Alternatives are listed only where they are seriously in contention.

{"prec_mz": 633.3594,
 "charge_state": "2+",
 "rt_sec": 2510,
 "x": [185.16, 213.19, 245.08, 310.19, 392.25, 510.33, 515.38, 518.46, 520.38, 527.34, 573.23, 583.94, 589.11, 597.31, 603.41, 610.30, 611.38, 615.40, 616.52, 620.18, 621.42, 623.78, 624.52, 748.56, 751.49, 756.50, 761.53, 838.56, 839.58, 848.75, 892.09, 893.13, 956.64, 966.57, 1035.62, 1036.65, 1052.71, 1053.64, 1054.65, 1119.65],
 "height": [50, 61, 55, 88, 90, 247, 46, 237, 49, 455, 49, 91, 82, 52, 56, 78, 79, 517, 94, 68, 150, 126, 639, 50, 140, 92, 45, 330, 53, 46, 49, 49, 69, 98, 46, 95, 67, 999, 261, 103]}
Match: VISQSLQSLYK
Reliability: 0.99
Competing matches: -
Molecular formula: C57H96N14O18
Precursor error: +1.2 ppm
Intensity explained: 74%
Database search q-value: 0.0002
Order taken from the database: L6-Q7, S8-L9
Peaks accounted for:
1053.64  y9
624.52  parent-H2O^2
527.34  y9^2
838.56  y7
1054.65  y9 13C
510.33  y4
518.46  y9-H2O^2
621.42  y5-NH3
751.49  y6
1119.65  b10
966.57  y8
1036.65  y9-NH3
756.50  b7
583.94  y10^2
310.19  y2
611.38  b6-NH3
610.30  b6-H2O
956.64  b9
213.19  b2
839.58  y7 13C
185.16  a2
515.38  b5
1035.62  y9-H2O

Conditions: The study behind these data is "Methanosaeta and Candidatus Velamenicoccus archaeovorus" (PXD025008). The sample: run type: fraction series; organism: Methanosaeta and Candidatus Velamenicoccus archaeovorus (enrichment culture); material: cells; medium: methanogenic medium with limonene as carbon source; extract: 10 000 S pellet (10kS cells); fraction: gel slice 01. The sample was digested using trypsin. MS instrument: LTQ Orbitrap Velos | fragmentation: CID. Fragment masses are of low resolution, good to about 0.5 m/z.